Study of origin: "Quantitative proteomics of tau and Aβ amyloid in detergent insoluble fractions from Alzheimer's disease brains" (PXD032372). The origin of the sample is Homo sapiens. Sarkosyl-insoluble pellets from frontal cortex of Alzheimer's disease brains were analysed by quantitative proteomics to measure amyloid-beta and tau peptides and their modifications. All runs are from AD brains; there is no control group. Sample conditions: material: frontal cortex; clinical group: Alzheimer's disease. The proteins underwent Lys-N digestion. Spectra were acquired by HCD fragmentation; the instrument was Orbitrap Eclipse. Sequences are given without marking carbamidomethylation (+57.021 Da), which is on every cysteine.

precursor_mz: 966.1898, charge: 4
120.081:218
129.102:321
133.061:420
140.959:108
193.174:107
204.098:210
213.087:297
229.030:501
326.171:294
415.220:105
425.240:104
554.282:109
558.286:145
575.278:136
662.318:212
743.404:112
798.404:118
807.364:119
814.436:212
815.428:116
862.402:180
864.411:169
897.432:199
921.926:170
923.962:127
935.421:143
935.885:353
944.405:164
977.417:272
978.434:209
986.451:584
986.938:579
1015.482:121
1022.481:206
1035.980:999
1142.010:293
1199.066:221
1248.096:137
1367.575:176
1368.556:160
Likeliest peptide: KQSVDGKAPLATGEDDDDEVPDLVENFDEASKNEAN - 90%
PTMs: none
Precursor mass error: -1.2 ppm
Explained intensity: 58%
Bond coverage: 15 of 35
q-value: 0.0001
Neutral mass: 3860.730 Da
Fragment matches: 133.061 -> y1, 204.098 -> y2, 575.278 -> y5, 662.318 -> y6, 862.402 -> y8, 977.417 -> y9, 1367.575 -> y12, 558.286 -> b5, 743.404 -> b7, 814.436 -> b8, 864.411 -> b17^2+, 921.926 -> b18^2+, 986.451 -> b19^2+, 1035.980 -> b20^2+, 1142.010 -> b22^2+, 1248.096 -> b24^2+, 120.081 -> b2-18^2+, 213.087 -> internal PD, 326.171 -> internal EVP, 425.240 -> internal VPDL, 554.282 -> internal PDLVE